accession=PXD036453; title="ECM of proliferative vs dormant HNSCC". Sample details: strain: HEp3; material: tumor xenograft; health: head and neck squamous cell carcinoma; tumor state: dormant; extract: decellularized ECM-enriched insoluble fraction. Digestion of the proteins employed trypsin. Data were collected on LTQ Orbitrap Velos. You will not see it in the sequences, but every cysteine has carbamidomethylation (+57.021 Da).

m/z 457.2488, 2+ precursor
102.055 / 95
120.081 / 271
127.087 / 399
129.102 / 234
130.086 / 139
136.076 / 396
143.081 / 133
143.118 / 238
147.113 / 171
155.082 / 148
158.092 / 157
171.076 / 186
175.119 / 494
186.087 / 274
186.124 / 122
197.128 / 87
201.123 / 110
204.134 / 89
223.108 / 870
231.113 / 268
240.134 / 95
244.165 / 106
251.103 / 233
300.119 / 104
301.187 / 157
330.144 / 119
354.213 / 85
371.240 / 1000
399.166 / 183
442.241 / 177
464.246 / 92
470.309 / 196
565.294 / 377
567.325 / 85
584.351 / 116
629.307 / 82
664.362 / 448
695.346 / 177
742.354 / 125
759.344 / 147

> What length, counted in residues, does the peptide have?
It contains 8 residues.

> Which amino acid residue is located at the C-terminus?
Arginine, R.

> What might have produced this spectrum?
#1 [-17.0265]-QFANVPVR	firm, 99%

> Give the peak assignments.
imm(F) (120.081), y1-NH3 (158.092), y1 (175.119), a2 (231.113), b3 (330.144), y3-NH3 (354.213), y3 (371.240), y4 (470.309), y5-NH3 (567.325), y5 (584.351)

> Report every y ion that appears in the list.
y1, y3, y4 and y5.

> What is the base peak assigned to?
The peak at m/z 371.240 is y3: the last 3 residues (PVR), charge 1+.

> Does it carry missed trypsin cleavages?
None.

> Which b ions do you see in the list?
b3.